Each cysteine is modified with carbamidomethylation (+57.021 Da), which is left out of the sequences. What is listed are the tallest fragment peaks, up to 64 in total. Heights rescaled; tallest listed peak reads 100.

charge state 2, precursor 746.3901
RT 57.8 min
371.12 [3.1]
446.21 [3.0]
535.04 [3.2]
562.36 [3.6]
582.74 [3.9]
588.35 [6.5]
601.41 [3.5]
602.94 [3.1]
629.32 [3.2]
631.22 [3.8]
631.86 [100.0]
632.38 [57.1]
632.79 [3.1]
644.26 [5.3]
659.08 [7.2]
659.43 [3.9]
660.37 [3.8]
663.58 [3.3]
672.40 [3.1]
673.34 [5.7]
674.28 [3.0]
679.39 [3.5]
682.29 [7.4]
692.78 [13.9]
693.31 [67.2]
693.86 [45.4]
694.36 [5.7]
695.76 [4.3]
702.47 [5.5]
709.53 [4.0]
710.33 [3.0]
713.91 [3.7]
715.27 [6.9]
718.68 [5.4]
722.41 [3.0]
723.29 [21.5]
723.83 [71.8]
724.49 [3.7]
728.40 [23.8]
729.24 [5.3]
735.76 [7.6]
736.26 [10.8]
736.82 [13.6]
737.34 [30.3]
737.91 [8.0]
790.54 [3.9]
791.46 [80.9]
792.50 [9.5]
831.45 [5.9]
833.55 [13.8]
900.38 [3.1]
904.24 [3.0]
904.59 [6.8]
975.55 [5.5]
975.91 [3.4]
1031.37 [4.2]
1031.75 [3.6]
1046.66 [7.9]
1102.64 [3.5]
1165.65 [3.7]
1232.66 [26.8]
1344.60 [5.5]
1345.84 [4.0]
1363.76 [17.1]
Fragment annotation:
mz,ion
737.34,precursor-H2O++
1232.66,y(13)+ or b(13)+
728.40,b(8)-H2O+
1363.76,y(14)+
833.55,y(8)+
1046.66,y(11)+
904.59,y(9)+
588.35,b(6)+
975.55,y(10)+
729.24,b(8)-H2O+ isotope
659.43,b(7)+
562.36,y(5)+
446.21,b(4)+
First choice: KMGEAAASAITSNLK - 99%
Modified residues: none
Formula: C62H110N18O22S
Precursor error: -7.1 ppm
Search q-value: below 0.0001
Protein: Heat shock protein 70 (AB1Y20_014530, A0AB34IAS9)
Location: 49-63
Taxon: Prymnesium parvum
Precursor neutral mass: 1490.766 Da
Order not fixed by the main ion series: M2-E4, S8-I10, T11-K15

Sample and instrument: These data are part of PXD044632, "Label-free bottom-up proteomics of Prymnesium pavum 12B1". The specimen is from Prymnesium parvum. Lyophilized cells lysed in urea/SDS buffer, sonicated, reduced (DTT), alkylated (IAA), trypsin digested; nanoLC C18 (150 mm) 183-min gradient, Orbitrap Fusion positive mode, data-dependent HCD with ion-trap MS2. Conditions of this sample: strain: 12B1; material: lyophilized cell pellet; extract: tryptic peptides (urea/SDS lysate). The proteins were cleaved with trypsin. Run on Orbitrap Fusion, fragmented with CID. Fragment tolerance: 0.5 m/z.